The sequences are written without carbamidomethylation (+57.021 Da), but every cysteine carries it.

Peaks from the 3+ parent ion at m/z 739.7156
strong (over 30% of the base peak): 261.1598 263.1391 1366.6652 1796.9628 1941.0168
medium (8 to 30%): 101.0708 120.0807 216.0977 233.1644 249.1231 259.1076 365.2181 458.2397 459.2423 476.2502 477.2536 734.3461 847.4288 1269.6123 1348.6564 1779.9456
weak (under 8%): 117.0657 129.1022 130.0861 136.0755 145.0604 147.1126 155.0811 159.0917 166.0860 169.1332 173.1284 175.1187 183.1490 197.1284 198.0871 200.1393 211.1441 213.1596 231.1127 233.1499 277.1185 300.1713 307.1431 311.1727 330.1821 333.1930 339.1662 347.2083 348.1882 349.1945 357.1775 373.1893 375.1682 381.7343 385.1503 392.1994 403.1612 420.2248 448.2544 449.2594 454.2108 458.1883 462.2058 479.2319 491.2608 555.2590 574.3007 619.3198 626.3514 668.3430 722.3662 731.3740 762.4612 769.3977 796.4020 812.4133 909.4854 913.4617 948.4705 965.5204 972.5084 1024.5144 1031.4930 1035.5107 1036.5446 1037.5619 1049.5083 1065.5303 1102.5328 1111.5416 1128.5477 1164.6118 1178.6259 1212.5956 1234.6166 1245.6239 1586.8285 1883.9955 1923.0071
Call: EFGSPIRPVAQSTLDQASWK
Confidence: 99%
Formula: C99H153N27O31 | Precursor error: +1.1 ppm | Share of listed intensity explained: 30%
Peak identities: 1796.96 [y16], 1941.02 [y18], 249.12 [a2], 120.08 [imm. F], 734.35 [y6], 1779.95 [y16-NH3], 101.07 [imm. Q], 259.11 [b2-H2O], 847.43 [y7], 1884.00 [y17], 1586.83 [y14], 948.47 [y8], 147.11 [y1], 1035.51 [y9], 277.12 [b2], 619.32 [y5], 129.10 [y1-H2O], 403.16 [b4-H2O], 1923.01 [y18-H2O], 420.22 [y3], 333.19 [y2], 357.18 [internal LDQ], 159.09 [imm. W], 965.52 [b9-H2O], 1164.61 [b11-H2O], 130.09 [y1-NH3], 491.26 [y4], 769.40 [b7-H2O]

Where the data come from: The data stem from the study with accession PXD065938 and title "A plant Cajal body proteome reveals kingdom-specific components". Sample: Nicotiana benthamiana. Recorded for this sample: material: leaf nuclear fractions and isolated Cajal bodies; extract: fluorescence-activated sorted nuclei and particles, crosslink reversed; method: label-free, Orbitrap Exploris 480, top20 HCD; pooled peak list. Peptides were generated by digestion with trypsin. Fragment peaks have been charge-reduced to 1+ wherever their charge could be determined.